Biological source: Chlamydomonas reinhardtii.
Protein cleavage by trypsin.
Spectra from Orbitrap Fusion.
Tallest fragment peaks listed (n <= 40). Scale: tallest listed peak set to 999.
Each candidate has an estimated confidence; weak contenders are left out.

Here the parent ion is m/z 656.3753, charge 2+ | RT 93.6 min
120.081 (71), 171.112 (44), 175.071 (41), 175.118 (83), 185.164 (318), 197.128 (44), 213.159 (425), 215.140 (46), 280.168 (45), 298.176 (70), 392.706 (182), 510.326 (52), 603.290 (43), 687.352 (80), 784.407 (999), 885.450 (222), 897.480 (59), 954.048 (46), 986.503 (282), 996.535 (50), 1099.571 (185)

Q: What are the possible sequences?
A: LVLTTPPSAAWR
Confidence: 99%

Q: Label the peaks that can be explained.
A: 175.118 y1+, 185.164 a2+, 197.128 int LT-H2O, 213.159 b2+, 215.140 int LT, 392.706 y7++, 510.326 b5-H2O+, 687.352 y6+, 784.407 y7+, 885.450 y8+, 986.503 y9+, 1099.571 y10+

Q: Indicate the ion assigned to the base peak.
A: m/z 784.407 represents y7+, namely the last 7 residues (PPSAAWR), charge 1+.

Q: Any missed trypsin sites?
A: It has none.